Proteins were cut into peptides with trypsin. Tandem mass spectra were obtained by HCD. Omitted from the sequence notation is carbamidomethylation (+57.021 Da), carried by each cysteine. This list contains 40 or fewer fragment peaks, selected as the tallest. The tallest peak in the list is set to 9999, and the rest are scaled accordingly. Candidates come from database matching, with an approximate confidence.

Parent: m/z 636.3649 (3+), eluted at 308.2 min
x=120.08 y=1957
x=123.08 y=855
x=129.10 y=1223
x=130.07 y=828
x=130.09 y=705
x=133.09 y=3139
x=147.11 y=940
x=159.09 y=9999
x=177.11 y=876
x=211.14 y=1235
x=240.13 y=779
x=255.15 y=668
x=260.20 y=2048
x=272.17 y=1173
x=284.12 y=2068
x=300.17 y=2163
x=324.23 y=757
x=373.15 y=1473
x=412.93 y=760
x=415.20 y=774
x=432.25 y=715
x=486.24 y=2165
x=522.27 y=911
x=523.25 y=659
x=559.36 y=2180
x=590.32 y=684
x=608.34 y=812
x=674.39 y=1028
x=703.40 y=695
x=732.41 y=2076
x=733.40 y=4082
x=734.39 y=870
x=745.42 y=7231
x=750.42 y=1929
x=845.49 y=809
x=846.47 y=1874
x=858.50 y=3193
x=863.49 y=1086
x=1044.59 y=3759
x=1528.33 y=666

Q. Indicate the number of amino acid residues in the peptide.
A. It contains 16 residues.

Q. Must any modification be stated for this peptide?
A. No, none to report.

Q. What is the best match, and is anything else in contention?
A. QKPADPLIWLADWLLK
Confidence: very strong
Lower-ranked matches: -

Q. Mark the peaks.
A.
147.11 → y1
260.20 → y2
559.36 → y4
674.39 → y5
745.42 → y6
858.50 → y7
1044.59 → y8
750.42 → b7
863.49 → b8
432.25 → b8²⁺
129.10 → y1-H2O
130.09 → y1-NH3
240.13 → b2-NH3
120.08 → b2-H2O²⁺
522.27 → b5-H2O
523.25 → b5-NH3
732.41 → b7-H2O
845.49 → b8-H2O
846.47 → b8-NH3
608.34 → b11-H2O²⁺
211.14 → int. PL
272.17 → int. IW-CO
284.12 → int. PAD
300.17 → int. IW
324.23 → int. PLI
373.15 → int. ADW
415.20 → int. DWL
486.24 → int. WLAD
159.09 → W immonium